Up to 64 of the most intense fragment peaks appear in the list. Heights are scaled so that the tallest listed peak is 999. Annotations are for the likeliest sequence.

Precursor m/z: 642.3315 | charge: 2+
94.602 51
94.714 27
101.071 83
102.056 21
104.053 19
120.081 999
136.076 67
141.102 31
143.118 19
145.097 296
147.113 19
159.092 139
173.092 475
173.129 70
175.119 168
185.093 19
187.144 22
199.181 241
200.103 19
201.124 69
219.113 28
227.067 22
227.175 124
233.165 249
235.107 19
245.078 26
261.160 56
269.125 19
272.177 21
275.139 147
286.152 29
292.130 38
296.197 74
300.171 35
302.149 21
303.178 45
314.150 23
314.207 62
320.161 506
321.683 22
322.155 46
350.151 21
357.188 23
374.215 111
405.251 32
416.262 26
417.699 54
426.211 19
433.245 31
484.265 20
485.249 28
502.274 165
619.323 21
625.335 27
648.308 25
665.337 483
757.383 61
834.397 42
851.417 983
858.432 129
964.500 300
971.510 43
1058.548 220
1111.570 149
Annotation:
- 120.081: Imm-F
- 851.417: y6
- 320.161: b3
- 665.337: y5
- 173.092: b2
- 964.500: y7
- 145.097: a2
- 233.165: FI-28 internal
- 175.119: y1
- 502.274: y4
- 1111.570: y8
- 159.092: Imm-W
- 374.215: y3
- 101.071: Imm-Q
- 136.076: Imm-Y
- 261.160: FI internal
- 417.699: y6-17^2+
- 322.155: WY-28 internal
- 303.178: y2
- 834.397: y6-17
- 292.130: YQ internal
- 300.171: IW internal
- 405.251: a4
- 433.245: b4
- 286.152: y2-17
- 485.249: y4-17
- 219.113: AF internal
- 648.308: y5-17
- 357.188: y3-17
- 350.151: WY internal
- 272.177: IW-28 internal
- 619.323: b5
- 302.149: b3-18
- 484.265: y4-18
- 426.211: y6^2+
- 200.103: QA internal
Proposed peptides:
1. TAFIWYQAQR - confident, 99%
Error: +2.0 ppm
Bonds covered: 8 of 9
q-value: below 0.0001
Neutral mass: 1282.648 Da
Order not fixed by the main ion series: T1-A2

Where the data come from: Proteolytic enzyme: trypsin. MS2 fragmentation method: HCD.